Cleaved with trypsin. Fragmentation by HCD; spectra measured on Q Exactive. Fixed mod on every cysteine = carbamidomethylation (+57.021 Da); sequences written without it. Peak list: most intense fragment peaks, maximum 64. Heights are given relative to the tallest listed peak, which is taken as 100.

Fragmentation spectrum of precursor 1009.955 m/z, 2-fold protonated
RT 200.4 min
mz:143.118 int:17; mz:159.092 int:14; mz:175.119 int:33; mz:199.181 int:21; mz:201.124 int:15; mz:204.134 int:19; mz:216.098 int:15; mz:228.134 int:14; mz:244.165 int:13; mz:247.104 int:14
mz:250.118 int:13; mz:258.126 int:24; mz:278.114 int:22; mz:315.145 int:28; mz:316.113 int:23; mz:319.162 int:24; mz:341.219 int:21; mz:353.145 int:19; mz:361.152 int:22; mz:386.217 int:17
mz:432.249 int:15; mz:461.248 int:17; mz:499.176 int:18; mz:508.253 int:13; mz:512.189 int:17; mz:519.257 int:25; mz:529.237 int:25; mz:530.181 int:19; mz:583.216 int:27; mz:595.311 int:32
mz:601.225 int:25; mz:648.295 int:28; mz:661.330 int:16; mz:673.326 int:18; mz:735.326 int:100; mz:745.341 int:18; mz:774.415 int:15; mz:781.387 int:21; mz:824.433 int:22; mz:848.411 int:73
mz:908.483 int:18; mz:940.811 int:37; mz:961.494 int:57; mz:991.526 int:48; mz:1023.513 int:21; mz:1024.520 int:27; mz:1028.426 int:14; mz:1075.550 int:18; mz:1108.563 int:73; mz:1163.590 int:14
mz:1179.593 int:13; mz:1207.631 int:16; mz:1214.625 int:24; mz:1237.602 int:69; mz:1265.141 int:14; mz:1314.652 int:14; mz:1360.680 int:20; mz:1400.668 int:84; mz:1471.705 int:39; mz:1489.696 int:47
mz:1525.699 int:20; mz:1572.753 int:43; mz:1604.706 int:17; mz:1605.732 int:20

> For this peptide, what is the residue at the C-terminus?
The residue is arginine (R).

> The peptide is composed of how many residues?
17 residues.

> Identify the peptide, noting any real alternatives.
EEGMTAYEFLLSESQER, probability 99%

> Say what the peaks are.
175.12  y(1)
519.26  y(4)
648.30  y(5)
735.33  y(6)
848.41  y(7)
961.49  y(8)
1108.56  y(9)
1237.60  y(10)
1400.67  y(11)
1471.71  y(12)
1572.75  y(13)
316.11  b(3)
601.23  b(6)-H2O
201.12  int LS
216.10  int SQ
361.15  int GMTA

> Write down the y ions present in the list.
y1, y4, y5, y6, y7, y8, y9, y10, y11, y12 and y13.